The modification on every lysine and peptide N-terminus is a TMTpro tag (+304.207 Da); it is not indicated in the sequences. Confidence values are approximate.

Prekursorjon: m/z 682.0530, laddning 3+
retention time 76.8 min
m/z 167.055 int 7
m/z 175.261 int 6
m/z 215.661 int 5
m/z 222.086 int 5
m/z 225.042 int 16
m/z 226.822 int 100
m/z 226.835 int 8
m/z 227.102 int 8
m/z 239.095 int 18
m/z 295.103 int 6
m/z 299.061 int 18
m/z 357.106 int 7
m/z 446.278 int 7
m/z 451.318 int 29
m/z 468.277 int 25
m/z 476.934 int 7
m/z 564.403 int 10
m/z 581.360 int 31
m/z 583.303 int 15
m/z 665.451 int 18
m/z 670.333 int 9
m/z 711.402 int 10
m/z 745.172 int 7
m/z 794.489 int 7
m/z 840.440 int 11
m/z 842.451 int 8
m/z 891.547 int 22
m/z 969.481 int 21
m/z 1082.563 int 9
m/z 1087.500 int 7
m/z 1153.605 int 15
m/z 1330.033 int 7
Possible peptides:
1) YN(deam)SLGELAPETLK 0.99
Error: -0.7 ppm | Share of listed intensity explained: 43% | Cleavages seen: 11 of 12 | Taxon: Bdellovibrio bacteriovorus | Neutral mass: 2043.137 Da | Residues the ladder does not order: L4-G5
Explained peaks:
m/z 167.055 int 7 ann unassigned
m/z 175.261 int 6 ann unassigned
m/z 215.661 int 5 ann unassigned
m/z 222.086 int 5 ann unassigned
m/z 225.042 int 16 ann unassigned
m/z 226.822 int 100 ann unassigned
m/z 226.835 int 8 ann unassigned
m/z 227.102 int 8 ann int(PE)
m/z 239.095 int 18 ann unassigned
m/z 295.103 int 6 ann unassigned
m/z 299.061 int 18 ann unassigned
m/z 357.106 int 7 ann unassigned
m/z 446.278 int 7 ann y5^2
m/z 451.318 int 29 ann y1
m/z 468.277 int 25 ann b1
m/z 476.934 int 7 ann unassigned
m/z 564.403 int 10 ann y2
m/z 581.360 int 31 ann unassigned
m/z 583.303 int 15 ann b2
m/z 665.451 int 18 ann y3
m/z 670.333 int 9 ann b3
m/z 711.402 int 10 ann unassigned
m/z 745.172 int 7 ann unassigned
m/z 794.489 int 7 ann y4
m/z 840.440 int 11 ann b5
m/z 842.451 int 8 ann unassigned
m/z 891.547 int 22 ann y5
m/z 969.481 int 21 ann b6
m/z 1082.563 int 9 ann b7
m/z 1087.500 int 7 ann unassigned
m/z 1153.605 int 15 ann b8
m/z 1330.033 int 7 ann unassigned

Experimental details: The peptides result from digestion with trypsin. Tandem mass spectra were obtained on Orbitrap Fusion Lumos.